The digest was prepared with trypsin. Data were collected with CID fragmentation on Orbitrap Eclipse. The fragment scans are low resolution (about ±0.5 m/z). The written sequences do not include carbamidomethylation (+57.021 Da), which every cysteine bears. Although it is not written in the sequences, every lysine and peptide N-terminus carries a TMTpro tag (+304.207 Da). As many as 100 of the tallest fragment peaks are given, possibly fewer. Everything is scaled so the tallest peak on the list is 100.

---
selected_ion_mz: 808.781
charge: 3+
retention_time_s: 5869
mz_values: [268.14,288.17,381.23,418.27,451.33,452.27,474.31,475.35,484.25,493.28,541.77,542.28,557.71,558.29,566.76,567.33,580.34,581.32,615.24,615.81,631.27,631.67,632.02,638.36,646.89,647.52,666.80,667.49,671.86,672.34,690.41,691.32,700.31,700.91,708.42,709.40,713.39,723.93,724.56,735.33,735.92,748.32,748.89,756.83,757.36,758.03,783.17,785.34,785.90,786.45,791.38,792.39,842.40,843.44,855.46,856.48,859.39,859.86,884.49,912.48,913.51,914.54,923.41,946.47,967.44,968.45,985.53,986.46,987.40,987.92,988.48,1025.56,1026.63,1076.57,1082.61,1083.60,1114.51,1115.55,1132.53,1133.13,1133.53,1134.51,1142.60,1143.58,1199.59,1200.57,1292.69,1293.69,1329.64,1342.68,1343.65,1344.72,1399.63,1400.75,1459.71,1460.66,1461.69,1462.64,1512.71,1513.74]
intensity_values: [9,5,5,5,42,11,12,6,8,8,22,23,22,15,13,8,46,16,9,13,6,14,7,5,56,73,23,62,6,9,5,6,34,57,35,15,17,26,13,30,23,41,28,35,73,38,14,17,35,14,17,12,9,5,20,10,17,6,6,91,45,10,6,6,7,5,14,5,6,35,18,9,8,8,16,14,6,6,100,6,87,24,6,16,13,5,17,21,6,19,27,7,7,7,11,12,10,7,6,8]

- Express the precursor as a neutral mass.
  Taking the proton mass 1.00728 off the m/z and then multiplying by 3 gives 2423.321 Da.

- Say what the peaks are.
  451.33 -> y1 +K, 580.34 -> y2 +E, 708.42 -> y3 +Q, 855.46 -> y4 +F, 912.48 -> y5 +G, 1025.56 -> y6 +I, 1082.61 -> y7 +G, 541.77 -> y7++, 1292.69 -> y9 +PI, 646.89 -> y9++, 884.49 -> b5, 985.53 -> b6 +T, 493.28 -> b6++, 1132.53 -> b7 +F, 615.81 -> b8++ +P, 1342.68 -> b9 +I, 672.34 -> b9++, 1399.63 -> b10 +G, 700.31 -> b10++, 1512.71 -> b11 +I, 757.36 -> b11++, 785.90 -> b12++ +G, 987.92 -> b15++ +FQE, 690.41 -> y3-H2O, 967.44 -> b6-H2O, 1114.51 -> b7-H2O, 452.27 -> y1 iso1, 581.32 -> y2 iso1, 709.40 -> y3 iso1, 913.51 -> y5 iso1, 968.45 -> b6-H2O iso1, 986.46 -> b6 iso1, 1400.75 -> b10 iso1

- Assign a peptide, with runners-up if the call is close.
  1. YSLTDTFPIGIGFQEK (prob. 0.99)

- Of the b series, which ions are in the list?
  b5, b6, b7, b8, b9, b10, b11, b12 and b15.

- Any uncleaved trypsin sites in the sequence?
  There are none.

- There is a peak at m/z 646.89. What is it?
  Assignment for m/z 646.89: y9++, i.e. the last 9 residues (PIGIGFQEK), charge 2+.